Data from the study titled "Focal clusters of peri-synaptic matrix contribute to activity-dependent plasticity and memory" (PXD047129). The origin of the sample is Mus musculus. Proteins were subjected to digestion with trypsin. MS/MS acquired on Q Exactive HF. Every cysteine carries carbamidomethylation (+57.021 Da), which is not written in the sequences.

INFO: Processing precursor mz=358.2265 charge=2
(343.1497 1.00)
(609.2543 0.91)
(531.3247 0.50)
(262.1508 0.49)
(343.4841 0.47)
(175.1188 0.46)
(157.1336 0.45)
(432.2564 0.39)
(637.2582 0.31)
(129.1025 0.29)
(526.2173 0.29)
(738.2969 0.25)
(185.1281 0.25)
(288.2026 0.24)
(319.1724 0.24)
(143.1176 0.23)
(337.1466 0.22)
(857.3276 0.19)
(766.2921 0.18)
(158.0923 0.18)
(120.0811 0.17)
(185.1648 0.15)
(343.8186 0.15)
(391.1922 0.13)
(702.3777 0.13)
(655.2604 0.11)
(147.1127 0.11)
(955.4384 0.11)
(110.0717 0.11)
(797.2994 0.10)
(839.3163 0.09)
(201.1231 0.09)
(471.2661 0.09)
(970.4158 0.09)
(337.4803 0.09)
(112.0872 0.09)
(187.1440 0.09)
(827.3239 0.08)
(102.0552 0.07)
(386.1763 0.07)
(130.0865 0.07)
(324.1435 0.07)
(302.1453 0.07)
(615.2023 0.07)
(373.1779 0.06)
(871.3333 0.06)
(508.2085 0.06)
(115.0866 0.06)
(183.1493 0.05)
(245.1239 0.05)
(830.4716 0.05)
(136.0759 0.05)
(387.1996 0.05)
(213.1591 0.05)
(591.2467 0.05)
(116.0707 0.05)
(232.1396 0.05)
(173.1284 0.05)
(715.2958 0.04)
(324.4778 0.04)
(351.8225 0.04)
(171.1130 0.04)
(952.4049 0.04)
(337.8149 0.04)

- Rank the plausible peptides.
  ALVISGR (confidence 0.99)

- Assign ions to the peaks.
  imm. R-NH3 = 112.0872, a2 = 157.1336, y1-NH3 = 158.0923, y1 = 175.1188, b2 = 185.1281, y2 = 232.1396, y3-NH3 = 302.1453, y3 = 319.1724, y4 = 432.2564, y5 = 531.3247

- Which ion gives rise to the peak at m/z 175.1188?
  The ion observed at m/z 175.1188 is y1. It represents the last residue (R), charge 1+.

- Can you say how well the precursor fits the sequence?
  With a calculated m/z of 358.2267, the error comes to -0.5 ppm.

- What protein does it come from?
  Zinc finger CCCH domain-containing protein 15 (Zc3h15, Q3TIV5), residues 286 to 292.

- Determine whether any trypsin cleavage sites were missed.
  None present.